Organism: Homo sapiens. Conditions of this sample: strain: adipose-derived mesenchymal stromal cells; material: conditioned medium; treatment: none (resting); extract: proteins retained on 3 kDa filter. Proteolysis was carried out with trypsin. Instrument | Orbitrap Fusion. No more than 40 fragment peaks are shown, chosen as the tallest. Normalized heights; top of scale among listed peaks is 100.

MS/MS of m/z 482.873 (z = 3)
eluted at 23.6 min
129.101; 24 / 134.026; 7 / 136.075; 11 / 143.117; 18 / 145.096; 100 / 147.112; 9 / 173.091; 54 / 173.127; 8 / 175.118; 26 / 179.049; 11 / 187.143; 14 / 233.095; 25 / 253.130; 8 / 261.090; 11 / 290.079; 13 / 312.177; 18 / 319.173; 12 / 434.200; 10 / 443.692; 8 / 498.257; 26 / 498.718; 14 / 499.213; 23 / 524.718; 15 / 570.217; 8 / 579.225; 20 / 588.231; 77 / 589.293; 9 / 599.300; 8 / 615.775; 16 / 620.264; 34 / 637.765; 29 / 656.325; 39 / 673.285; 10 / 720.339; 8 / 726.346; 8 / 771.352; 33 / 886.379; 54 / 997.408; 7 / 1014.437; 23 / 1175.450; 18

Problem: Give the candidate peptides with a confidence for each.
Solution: {"TAVC(+58.01)QDDGTWHR": "99%"}

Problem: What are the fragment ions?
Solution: 175.118: y1 +R | 312.177: y2 +H | 498.257: y3 +W | 599.300: y4 +T | 656.325: y5 +G | 771.352: y6 +D | 886.379: y7 +D | 443.692: y7(2+) | 1014.437: y8 +Q | 1175.450: y9 +C(+58.01) | 588.231: y9(2+) | 637.765: y10(2+) +V | 673.285: y11(2+) +A | 173.091: b2 +TA | 997.408: y8-NH3 | 498.718: y8-H2O(2+) | 499.213: y8-NH3(2+) | 579.225: y9-H2O(2+) | 145.096: a2 | 233.095: internal VC(+58.01)-CO | 261.090: internal VC(+58.01) | 290.079: internal C(+58.01)Q

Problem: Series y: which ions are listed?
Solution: y1, y2, y3, y4, y5, y6, y7, y8, y9, y10 and y11.

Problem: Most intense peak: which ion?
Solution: m/z: 145.096 | Ion: a2 | Description: the first 2 residues (TA), charge 1+, minus CO